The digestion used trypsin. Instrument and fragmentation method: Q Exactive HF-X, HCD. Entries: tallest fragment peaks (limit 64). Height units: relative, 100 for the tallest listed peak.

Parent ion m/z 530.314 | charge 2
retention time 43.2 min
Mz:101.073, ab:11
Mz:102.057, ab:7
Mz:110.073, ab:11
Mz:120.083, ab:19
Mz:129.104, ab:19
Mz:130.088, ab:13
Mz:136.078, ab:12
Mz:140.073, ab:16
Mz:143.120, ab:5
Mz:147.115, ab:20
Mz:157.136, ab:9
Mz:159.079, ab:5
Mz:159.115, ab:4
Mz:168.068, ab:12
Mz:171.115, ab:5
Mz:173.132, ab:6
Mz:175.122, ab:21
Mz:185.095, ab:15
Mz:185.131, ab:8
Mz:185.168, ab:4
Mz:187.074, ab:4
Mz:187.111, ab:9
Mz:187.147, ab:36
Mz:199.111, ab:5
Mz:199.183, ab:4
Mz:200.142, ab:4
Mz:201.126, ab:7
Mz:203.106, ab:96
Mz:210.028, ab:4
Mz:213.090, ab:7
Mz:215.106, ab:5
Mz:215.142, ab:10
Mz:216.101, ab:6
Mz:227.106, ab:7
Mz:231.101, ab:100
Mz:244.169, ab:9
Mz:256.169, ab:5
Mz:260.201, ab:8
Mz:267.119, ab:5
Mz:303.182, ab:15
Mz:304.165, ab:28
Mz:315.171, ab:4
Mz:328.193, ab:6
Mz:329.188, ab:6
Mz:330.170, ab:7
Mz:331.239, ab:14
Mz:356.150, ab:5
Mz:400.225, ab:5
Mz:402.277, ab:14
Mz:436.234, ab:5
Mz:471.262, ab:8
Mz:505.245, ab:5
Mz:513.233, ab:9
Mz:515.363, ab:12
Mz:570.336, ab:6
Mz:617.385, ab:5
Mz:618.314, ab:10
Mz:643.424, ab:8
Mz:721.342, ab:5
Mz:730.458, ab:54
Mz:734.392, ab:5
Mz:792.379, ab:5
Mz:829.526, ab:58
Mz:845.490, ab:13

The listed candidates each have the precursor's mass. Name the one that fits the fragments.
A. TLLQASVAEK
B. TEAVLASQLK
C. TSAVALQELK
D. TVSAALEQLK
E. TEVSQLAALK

TEVSQLAALK, choice E. Match counts for b and y ions: 2 for A, 4 for B, 2 for C, 3 for D and 10 for E.

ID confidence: firm
Ions assigned:
* 231.10 = b2
* 203.11 = a2
* 829.53 = y8
* 730.46 = y7
* 147.12 = y1
* 129.10 = y1-H2O
* 331.24 = y3
* 402.28 = y4
* 130.09 = y1-NH3
* 515.36 = y5
* 101.07 = imm. Q
* 187.11 = VS internal
* 157.14 = LA-CO internal
* 185.13 = LA internal
* 260.20 = y2
* 643.42 = y6
* 213.09 = b2-H2O
* 102.06 = imm. E
* 330.17 = b3
* 216.10 = SQ internal
* 329.19 = SQL internal
* 400.23 = SQLA internal
* 256.17 = LAA internal
* 159.12 = VS-CO internal
* 315.17 = VSQ internal